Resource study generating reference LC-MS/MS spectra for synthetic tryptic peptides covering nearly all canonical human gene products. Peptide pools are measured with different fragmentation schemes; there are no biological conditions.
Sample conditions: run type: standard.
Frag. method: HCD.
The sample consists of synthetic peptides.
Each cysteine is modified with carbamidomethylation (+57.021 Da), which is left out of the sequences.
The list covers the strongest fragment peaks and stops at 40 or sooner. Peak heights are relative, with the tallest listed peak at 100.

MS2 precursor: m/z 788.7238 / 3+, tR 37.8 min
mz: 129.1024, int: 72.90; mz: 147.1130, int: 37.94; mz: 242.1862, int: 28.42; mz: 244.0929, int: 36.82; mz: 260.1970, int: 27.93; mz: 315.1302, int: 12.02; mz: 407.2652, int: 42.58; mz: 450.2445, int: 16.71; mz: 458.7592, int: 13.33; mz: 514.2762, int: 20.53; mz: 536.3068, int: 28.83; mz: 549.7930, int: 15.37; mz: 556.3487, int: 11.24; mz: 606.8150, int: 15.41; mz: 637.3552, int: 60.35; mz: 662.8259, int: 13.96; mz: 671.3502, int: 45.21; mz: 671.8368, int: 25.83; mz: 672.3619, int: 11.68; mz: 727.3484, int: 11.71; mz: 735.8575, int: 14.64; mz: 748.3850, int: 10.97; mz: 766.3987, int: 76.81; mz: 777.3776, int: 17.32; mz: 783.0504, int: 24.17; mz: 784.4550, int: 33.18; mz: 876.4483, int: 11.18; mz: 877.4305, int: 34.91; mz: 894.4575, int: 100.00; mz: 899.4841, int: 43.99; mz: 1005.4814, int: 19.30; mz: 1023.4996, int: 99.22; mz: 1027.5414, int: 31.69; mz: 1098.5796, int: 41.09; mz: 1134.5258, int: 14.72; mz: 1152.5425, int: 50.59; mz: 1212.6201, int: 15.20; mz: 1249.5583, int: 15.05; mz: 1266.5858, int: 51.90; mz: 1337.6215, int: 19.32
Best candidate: LKSLNDLDQANEEQETEFLK
Probability correct: 99%
Not ruled out: none in contention
Modified residues: none; Chemical formula: C101H162N26O39; Error: +0.1 ppm; Measured neutral mass: 2363.150 Da
Ion assignments:
147.1130,y1
260.1970,y2
407.2652,y3
536.3068,y4
637.3552,y5
766.3987,y6
894.4575,y7
1023.4996,y8
1152.5425,y9
1266.5858,y10
1337.6215,y11
242.1862,b2
556.3487,b5
784.4550,b7
899.4841,b8
450.2445,b8++
1027.5414,b9
514.2762,b9++
1098.5796,b10
549.7930,b10++
1212.6201,b11
606.8150,b11++
735.8575,b13++
129.1024,y1-H2O
748.3850,y6-H2O
876.4483,y7-H2O
877.4305,y7-NH3
1005.4814,y8-H2O
1134.5258,y9-H2O
1249.5583,y10-NH3
662.8259,b12-NH3++
727.3484,b13-NH3++
783.0504,prec-NH3+++
244.0929,int DQ
315.1302,int DQA